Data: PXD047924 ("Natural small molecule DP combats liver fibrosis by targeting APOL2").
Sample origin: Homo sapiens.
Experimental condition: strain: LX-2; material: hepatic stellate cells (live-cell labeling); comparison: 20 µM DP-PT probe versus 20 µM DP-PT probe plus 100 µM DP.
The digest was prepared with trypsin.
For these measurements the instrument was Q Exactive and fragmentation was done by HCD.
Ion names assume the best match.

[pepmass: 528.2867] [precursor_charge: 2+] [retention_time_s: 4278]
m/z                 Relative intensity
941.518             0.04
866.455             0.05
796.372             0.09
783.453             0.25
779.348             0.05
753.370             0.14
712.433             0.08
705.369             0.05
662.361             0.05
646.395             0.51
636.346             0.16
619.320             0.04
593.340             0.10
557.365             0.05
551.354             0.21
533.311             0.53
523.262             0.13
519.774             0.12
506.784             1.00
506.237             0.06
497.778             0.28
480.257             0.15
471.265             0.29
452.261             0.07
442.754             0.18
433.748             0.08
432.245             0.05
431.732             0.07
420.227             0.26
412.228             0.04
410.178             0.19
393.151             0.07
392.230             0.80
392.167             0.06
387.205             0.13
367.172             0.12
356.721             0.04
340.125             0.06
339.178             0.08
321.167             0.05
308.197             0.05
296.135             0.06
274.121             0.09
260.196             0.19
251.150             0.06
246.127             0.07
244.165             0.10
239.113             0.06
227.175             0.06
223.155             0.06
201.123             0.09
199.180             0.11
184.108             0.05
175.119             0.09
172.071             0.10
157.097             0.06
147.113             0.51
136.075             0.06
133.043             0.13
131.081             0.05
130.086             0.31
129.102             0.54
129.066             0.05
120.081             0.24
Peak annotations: y1 +K = 147.113 | y2 +I = 260.196 | y3 +C[Carbamidomethyl] = 420.227 | y4 +L = 533.311 | y5 +I = 646.395 | y6 +H = 783.453 | y6^2 = 392.230 | y7^2 +T = 442.754 | y8 +G = 941.518 | y8^2 = 471.265 | b2 +[Carbamyl]-AG = 172.071 | b4 +TH = 410.178 | b5 +I = 523.262 | b6 +L = 636.346 | b7 +C[Carbamidomethyl] = 796.372 | y1-H2O = 129.102 | y1-NH3 = 130.086 | y7-H2O^2 = 433.748 | b4-H2O = 392.167 | parent-NH3^2 = 519.774 | internal-IL-CO = 199.180 | internal-HI-CO = 223.155 | internal-IL = 227.175 | internal-TH = 239.113 | internal-LC[Carbamidomethyl]-CO = 246.127 | internal-HI = 251.150 | internal-LC[Carbamidomethyl] = 274.121 | internal-GTH = 296.135 | internal-ILC[Carbamidomethyl] = 387.205 | immonium C(cam) = 133.043
Likeliest peptide: [Carbamyl]-AGTHILC[Carbamidomethyl]IK (confidence 85%); else other (confidence 15%)
Formula: C45H78N14O13S
Precursor mass error: -0.5 ppm
Intensity explained: 62%
Cleavages seen: 8 of 8
Observed mass: 1054.559 Da